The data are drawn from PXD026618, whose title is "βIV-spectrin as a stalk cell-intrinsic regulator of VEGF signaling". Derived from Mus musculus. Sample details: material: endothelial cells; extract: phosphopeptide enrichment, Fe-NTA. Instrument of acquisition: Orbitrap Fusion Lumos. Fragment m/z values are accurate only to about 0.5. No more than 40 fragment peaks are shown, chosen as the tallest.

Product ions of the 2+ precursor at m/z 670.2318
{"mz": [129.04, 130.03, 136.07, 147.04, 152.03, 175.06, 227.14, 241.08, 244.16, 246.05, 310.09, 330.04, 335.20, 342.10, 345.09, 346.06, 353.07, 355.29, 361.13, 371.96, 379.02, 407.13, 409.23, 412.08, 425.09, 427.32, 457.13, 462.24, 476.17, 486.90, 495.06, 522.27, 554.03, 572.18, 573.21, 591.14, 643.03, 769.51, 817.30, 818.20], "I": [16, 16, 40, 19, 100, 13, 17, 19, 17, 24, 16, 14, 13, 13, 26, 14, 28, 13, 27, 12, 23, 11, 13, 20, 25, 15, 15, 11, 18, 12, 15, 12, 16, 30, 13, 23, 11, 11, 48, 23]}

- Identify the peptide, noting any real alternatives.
  1. [Gln->pyro-Glu]-QES[Phospho]DPEDDDVK | 99%

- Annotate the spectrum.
  y7: 817.30
y3: 361.13
b4-H3PO4: 425.09
y2: 246.05
y5: 591.14
y7 M+1: 818.20
b2: 241.08
y1: 147.04
y4: 476.17
y1-NH3: 130.03
b3-H3PO4: 310.09
y1-H2O: 129.04
a4: 495.06
y7++: 409.23